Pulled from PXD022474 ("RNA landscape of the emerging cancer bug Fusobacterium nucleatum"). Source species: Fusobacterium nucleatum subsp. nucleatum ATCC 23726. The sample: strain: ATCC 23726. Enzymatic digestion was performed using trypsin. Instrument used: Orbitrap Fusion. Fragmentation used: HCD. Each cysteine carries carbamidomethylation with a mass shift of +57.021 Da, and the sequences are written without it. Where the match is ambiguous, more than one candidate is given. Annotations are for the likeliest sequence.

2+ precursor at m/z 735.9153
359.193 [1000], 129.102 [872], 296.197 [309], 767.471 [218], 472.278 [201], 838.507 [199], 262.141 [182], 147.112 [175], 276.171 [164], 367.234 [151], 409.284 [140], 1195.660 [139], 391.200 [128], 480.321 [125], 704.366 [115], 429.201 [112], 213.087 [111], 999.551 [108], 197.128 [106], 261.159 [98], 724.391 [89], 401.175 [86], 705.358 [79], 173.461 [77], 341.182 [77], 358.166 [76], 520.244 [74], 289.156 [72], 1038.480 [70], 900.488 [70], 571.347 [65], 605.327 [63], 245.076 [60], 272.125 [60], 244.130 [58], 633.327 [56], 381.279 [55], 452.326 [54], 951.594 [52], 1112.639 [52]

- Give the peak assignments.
  * 147.11 = y(1) +K
* 262.14 = y(2) +N(+0.98)
* 359.19 = y(3) +P
* 472.28 = y(4) +I
* 571.35 = y(5) +V
* 767.47 = y(7) +PV
* 838.51 = y(8) +A
* 951.59 = y(9) +I
* 1195.66 = y(11) +DE
* 276.17 = b(2) +FK
* 391.20 = b(3) +D
* 520.24 = b(4) +E
* 633.33 = b(5) +I
* 704.37 = b(6) +A
* 900.49 = b(8) +PV
* 999.55 = b(9) +V
* 1112.64 = b(10) +I
* 129.10 = y(1)-18
* 244.13 = y(2)-18
* 341.18 = y(3)-18
* 605.33 = a(5)
* 197.13 = PV internal
* 213.09 = PN(+0.98) internal
* 245.08 = DE internal
* 296.20 = PVV internal
* 367.23 = APVV internal
* 409.28 = PVVI internal
* 429.20 = DEIA internal

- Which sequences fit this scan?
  {"FKDEIAPVVIPN(+0.98)K": 0.98}

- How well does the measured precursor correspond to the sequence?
  That is an error of +2.1 ppm, since the calculated m/z is 735.9138.